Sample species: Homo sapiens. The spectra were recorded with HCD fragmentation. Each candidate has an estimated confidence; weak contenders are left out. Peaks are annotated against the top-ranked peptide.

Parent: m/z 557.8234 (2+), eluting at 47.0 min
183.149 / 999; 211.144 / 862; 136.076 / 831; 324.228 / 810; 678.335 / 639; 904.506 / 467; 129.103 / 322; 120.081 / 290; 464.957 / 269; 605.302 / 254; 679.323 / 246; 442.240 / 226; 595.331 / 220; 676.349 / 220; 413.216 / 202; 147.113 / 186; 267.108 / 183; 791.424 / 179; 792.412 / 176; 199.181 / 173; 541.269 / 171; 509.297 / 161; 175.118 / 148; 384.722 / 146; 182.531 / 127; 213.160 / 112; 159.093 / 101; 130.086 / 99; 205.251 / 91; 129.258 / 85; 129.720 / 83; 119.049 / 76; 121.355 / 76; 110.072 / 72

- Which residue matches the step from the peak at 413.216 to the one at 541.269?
  Taking the difference yields 128.053, in agreement with glutamine (Q), residue mass 128.059.

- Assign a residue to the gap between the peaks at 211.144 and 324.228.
  The two peaks differ by 113.084; this matches leucine or isoleucine (L/I), residue mass 113.084.

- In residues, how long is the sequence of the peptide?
  9 residues.

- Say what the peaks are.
  110.072  imm. H
129.103  y1-H2O
130.086  y1-NH3
147.113  y1
183.149  a2
211.144  b2
267.108  internal HE
324.228  b3
413.216  y3
509.297  y8^2+
541.269  y4
678.335  y5
791.424  y6
904.506  y7

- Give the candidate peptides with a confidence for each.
  PLLIHQHEK
Confidence: confident
Also possible: -

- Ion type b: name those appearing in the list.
  b2 and b3.

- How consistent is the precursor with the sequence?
  The error is +2.5 ppm relative to the theoretical m/z of 557.8220.

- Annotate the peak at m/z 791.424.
  The ion at m/z 791.424 is y6, corresponding to the last 6 residues (IHQHEK), charge 1+.

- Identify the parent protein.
  Glycosyltransferase 8 domain-containing protein 2 (GLT8D2, Q9H1C3), residues 143 to 151.